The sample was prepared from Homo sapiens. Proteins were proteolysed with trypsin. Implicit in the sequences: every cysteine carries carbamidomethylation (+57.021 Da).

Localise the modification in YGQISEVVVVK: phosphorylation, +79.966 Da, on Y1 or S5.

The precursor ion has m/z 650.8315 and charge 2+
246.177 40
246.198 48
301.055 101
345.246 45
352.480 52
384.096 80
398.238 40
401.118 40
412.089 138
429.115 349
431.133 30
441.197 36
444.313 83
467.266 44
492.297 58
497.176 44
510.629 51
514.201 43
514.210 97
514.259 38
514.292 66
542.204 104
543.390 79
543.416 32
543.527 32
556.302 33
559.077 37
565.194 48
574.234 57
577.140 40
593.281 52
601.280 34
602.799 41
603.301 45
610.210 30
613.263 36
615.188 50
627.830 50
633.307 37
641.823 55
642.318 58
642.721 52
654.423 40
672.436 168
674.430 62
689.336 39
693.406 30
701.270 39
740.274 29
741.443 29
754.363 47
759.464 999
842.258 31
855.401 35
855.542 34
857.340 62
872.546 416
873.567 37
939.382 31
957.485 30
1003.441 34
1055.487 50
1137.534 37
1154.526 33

Answer: Y1 (Y[+79.9663]GQISEVVVVK). Placement on Y1 fits b3 at 429.115, y7 at 759.464 and y8 at 872.546; placement on S5 does not.

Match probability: 99%
Annotated peaks:
- y2, 246.177
- b2, 301.055
- y3, 345.246
- a3, 401.118
- b3-NH3, 412.089
- b3, 429.115
- y4, 444.313
- y9-NH3++, 492.297
- a4, 514.201
- b4, 542.204
- y5, 543.390
- parent-H2O++, 641.823
- parent-NH3++, 642.318
- y6-H2O, 654.423
- y6, 672.436
- b6-H2O, 740.274
- y7-H2O, 741.443
- y7, 759.464
- b7, 857.340
- y8, 872.546
- b8-NH3, 939.382
- b9, 1055.487
- b10-NH3, 1137.534
- b10, 1154.526